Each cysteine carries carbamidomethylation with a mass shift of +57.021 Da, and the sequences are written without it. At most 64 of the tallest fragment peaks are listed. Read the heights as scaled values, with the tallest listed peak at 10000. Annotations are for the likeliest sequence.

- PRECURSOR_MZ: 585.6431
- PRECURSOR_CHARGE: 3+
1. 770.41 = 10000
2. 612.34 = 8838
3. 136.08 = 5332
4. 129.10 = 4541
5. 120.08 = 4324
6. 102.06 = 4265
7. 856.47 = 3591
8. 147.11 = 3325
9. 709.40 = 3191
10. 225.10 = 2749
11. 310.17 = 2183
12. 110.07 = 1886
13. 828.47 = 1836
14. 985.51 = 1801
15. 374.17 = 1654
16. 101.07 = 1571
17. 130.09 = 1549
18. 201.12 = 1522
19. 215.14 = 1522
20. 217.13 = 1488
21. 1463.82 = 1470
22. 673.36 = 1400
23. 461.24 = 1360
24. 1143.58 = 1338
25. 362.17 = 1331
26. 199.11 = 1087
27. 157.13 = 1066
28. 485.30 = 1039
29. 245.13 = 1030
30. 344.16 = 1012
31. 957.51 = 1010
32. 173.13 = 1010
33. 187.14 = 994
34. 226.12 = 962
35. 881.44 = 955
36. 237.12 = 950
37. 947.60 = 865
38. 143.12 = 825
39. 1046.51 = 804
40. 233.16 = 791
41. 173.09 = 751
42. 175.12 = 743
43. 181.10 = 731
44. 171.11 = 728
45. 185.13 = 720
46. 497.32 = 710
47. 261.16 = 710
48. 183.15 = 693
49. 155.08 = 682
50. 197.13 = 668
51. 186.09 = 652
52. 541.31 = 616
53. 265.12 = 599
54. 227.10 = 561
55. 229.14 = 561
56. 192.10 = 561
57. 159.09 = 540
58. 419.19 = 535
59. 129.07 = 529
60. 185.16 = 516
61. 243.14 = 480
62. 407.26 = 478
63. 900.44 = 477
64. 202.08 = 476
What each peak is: 147.11 -> y1 +K; 310.17 -> y2 +Y; 673.36 -> y5 +TYV; 770.41 -> y6 +P; 1046.51 -> y8 +FE; 1143.58 -> y9 +P; 541.31 -> b5; 612.34 -> b6 +A; 709.40 -> b7 +P; 856.47 -> b8 +F; 985.51 -> b9 +E; 129.10 -> y1-H2O; 130.09 -> y1-NH3; 881.44 -> y7-H2O; 201.12 -> a2; 828.47 -> a8; 957.51 -> a9; 101.07 -> GA-CO internal; 129.07 -> GA internal; 171.11 -> PT-CO internal; 181.10 -> PT-H2O internal; 199.11 -> PT internal; 217.13 -> PF-CO internal; 226.12 -> GAP internal; 227.10 -> EP internal; 237.12 -> TY-CO internal; 245.13 -> PF internal; 265.12 -> TY internal; 344.16 -> PTY-H2O internal; 362.17 -> PTY internal; 374.17 -> PFE internal; 461.24 -> PTYV internal; 102.06 -> E immonium; 120.08 -> F immonium; 136.08 -> Y immonium
Candidates, best first:
1. DLRVGAPFEPTYVYK (almost certain, 99%)
Calculated mass: 1753.9039 Da | Error: +2.0 ppm | Explained intensity: 76% | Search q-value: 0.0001 | Species: Danio rerio | Residues whose order the peaks leave open: D1-G5, T11-V13

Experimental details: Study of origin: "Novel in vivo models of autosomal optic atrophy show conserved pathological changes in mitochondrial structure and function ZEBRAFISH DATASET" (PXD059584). The analysed material came from Danio rerio. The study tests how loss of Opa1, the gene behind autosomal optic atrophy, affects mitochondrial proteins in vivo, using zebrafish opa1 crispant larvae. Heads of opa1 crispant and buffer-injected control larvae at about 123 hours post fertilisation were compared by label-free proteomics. The protease used was trypsin. Data acquired on Q Exactive. Note that fragments of known charge are reported as if singly charged.